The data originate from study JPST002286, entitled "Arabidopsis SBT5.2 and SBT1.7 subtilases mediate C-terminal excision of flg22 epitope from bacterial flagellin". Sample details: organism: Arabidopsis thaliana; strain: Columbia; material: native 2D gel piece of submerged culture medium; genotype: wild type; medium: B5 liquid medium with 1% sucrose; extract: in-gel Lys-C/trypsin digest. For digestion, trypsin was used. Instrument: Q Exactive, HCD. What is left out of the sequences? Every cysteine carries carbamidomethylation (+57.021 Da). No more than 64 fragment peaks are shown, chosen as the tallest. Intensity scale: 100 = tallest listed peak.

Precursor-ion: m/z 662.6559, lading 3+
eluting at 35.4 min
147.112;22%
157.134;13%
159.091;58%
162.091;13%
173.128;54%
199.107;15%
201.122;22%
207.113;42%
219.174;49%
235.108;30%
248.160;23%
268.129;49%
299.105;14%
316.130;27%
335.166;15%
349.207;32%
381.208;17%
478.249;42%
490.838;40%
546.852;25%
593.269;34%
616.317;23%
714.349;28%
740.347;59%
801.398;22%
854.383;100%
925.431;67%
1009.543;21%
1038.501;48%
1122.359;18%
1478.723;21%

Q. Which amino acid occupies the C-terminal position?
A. Residue: lysine (K).

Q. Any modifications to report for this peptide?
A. No reportable modification.

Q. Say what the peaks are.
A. y1 +K = 147.112, y2 +T = 248.160, y3 +T = 349.207, y4 +E = 478.249, y5 +D = 593.269, y6 +F = 740.347, y7 +N = 854.383, y8 +A = 925.431, y9 +L = 1038.501, b2 +FS = 235.108, b7-18 = 801.398, a2 = 207.113, int. SI-28 = 173.128, int. PT = 199.107, int. SI = 201.122, int. WE = 316.130, Imm-W = 159.091

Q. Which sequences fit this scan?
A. FSPTSIWELANFDETTK
Estimated confidence: 0.99

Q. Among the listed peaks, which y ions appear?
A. y1, y2, y3, y4, y5, y6, y7, y8 and y9.

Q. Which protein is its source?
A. Kunitz trypsin inhibitor 5 (KTI5, Q9LMU2, Arabidopsis thaliana), residues 104 to 120; number of other genes with the same peptide: 2.